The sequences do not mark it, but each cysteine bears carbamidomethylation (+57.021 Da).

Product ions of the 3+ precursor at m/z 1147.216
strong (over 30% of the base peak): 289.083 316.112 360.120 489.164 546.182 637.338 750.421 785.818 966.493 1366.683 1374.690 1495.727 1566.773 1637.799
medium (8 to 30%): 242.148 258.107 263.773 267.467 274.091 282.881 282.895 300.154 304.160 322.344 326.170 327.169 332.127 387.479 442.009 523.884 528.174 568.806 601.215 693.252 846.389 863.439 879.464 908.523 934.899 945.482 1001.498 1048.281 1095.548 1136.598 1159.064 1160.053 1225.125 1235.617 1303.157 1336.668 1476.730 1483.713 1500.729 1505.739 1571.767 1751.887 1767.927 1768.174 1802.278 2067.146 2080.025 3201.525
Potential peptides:
- (+42.01)-MDAEGFGELLQQAEQLAAETEAVSELPHVER, 99%
Modified residues: acetylation on the N-terminus; Formula: C147H231N39O54S; Matched intensity: 58%; Organism: Sparus aurata; Precursor neutral mass: 3438.626 Da
Fragment assignments: 637.338 y5, 360.120 b3, 546.182 b5, 289.083 b2, 966.493 y8, 1637.799 y15, 489.164 b4, 1566.773 y14, 1495.727 y13, 316.112 internal-DAE, 1366.683 y12, 750.421 y6, 693.252 b6, 1136.598 y10, 332.127 a3, 300.154 internal-GEL, 1336.668 y24-H2O(2+), 304.160 y2, 1159.064 y21-H2O(2+), 568.806 y10(2+), 879.464 y7, 258.107 internal-EQ, 242.148 internal-LQ, 528.174 b5-H2O

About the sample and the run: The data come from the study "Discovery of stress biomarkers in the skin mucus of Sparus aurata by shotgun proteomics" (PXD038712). The sample was taken from Sparus aurata. Experimental condition: material: skin mucus; treatment: hypoxia. Digest: trypsin. MS used: Q Exactive.